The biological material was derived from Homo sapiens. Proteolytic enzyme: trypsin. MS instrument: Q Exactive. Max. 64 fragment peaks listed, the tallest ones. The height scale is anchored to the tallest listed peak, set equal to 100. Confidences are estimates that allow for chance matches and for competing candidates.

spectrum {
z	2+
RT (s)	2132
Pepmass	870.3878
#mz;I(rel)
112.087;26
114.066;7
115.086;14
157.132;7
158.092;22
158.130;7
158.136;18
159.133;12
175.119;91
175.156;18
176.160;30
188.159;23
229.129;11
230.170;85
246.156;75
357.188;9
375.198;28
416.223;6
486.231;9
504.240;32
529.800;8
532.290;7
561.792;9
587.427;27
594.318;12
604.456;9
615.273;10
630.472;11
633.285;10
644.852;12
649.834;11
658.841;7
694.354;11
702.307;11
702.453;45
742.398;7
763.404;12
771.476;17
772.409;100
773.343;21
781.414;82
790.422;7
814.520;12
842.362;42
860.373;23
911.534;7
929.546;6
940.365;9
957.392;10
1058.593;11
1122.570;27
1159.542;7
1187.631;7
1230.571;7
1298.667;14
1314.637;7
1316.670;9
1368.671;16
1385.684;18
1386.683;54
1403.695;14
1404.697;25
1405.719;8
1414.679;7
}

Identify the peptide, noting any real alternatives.
1. (+229.16)-K(+229.16)DS(+79.97)AS(+79.97)EEEAR [very high]

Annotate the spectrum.
112.087  Imm-R-NH3
158.092  y1-NH3
175.119  y1
229.129  y2-NH3
230.170  intact tag
246.156  y2
357.188  y3-H2O
375.198  y3
486.231  y4-H2O
504.240  y4
587.427  b1
615.273  y5-H2O
633.285  y5
702.307  y6-H3PO4
702.453  b2
771.476  b3-H3PO4
773.343  y7-H3PO4

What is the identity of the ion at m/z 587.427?
m/z 587.427: b1, the first residue (K), charge 1+.

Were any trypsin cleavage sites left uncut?
The peptide has 1, after K1.

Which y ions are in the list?
y1, y2, y3, y4 and y5.

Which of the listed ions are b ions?
b1 and b2.